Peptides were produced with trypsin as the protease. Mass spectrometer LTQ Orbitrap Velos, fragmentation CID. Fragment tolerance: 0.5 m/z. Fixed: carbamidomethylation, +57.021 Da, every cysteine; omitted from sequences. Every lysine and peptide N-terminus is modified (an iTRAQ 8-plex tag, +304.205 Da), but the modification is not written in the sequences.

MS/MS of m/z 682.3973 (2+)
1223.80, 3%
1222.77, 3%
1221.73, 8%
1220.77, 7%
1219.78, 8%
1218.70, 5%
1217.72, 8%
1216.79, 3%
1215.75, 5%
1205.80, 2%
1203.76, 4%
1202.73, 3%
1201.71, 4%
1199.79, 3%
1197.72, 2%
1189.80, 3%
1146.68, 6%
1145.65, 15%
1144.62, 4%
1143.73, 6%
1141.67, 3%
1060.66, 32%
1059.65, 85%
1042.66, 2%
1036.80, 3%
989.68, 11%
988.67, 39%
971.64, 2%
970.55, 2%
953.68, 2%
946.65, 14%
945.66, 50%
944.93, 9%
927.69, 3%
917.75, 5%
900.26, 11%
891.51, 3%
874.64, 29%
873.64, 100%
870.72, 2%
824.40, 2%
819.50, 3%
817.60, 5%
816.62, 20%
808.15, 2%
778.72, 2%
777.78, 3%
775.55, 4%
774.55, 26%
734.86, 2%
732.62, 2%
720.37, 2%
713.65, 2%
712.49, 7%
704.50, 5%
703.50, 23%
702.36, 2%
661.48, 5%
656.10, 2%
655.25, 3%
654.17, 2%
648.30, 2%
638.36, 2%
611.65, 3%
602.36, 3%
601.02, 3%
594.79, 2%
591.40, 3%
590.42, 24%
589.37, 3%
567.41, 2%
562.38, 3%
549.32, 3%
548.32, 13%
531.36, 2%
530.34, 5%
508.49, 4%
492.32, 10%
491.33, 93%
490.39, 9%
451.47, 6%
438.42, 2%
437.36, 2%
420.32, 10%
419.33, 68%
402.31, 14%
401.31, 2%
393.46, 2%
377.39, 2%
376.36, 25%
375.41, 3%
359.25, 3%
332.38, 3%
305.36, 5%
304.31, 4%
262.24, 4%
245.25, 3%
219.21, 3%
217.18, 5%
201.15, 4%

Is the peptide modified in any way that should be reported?
No modification to report.

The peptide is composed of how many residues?
The peptide is 9 residues long.

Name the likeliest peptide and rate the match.
ADVLLEPFR (secure, 99%)

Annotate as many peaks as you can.
419.33 y3, 548.32 y4, 661.48 y5, 774.55 y6, 873.64 y7, 437.36 y7^2, 988.67 y8, 376.36 b1, 491.33 b2, 590.42 b3, 703.50 b4, 816.62 b5, 945.66 b6, 1042.66 b7, 1189.80 b8, 304.31 y2-H2O, 401.31 y3-H2O, 402.31 y3-NH3, 530.34 y4-H2O, 970.55 y8-H2O, 971.64 y8-NH3, 927.69 b6-H2O, 562.38 a3, 377.39 b1+i, 420.32 y3+i, 492.32 b2+i, 549.32 y4+i, 591.40 b3+i, 704.50 b4+i, 775.55 y6+i, 817.60 b5+i, 874.64 y7+i, 946.65 b6+i, 989.68 y8+i

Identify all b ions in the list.
b1, b2, b3, b4, b5, b6, b7 and b8.

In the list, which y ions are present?
y3, y4, y5, y6, y7 and y8.